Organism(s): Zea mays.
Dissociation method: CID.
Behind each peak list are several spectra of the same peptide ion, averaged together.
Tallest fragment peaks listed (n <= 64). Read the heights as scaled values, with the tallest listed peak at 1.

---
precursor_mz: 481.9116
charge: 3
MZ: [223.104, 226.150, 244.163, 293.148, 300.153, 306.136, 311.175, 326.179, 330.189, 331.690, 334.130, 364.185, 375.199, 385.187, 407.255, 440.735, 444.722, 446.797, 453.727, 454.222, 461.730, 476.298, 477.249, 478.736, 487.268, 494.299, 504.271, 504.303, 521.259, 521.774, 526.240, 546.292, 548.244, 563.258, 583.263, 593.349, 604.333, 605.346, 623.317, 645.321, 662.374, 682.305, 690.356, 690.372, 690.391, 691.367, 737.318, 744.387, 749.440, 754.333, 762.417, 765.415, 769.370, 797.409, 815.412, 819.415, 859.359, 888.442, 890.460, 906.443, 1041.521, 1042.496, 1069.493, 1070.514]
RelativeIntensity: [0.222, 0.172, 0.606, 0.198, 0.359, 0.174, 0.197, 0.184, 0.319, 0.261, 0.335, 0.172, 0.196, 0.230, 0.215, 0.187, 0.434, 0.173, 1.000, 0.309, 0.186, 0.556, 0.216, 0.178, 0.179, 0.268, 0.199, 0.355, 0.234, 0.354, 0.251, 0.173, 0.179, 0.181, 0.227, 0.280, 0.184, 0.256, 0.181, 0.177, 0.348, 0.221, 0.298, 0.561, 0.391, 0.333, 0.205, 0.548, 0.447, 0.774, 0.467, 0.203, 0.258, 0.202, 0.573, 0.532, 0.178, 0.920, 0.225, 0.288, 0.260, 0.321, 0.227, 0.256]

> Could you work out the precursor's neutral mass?
First m/z − 1.00728, then × 3: 1442.713 Da.

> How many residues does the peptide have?
11 amino acid residues.

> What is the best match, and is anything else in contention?
HRPLWESYMPK
Conf.: 99%
Other possibilities: nothing close

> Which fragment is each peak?
226.15: y2-H2O | 244.16: y2 | 375.20: y3 | 444.72: b7-H2O^2+ | 453.73: b7^2+ | 454.22: b7^2+ iso1 | 476.30: a4 | 487.27: b4-NH3 | 504.30: b4 | 645.32: y10-NH3^2+ | 662.37: a5 | 690.37: b5 | 691.37: b5 iso1 | 737.32: y6-NH3 | 754.33: y6 | 819.42: b6 | 888.44: b7-H2O | 906.44: b7 | 1041.52: a8 | 1069.49: b8 | 1070.51: b8 iso1

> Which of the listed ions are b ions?
b4, b5, b6, b7 and b8.

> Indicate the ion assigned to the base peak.
m/z 453.727 is identified as b7^2+, representing the first 7 residues (HRPLWES), charge 2+.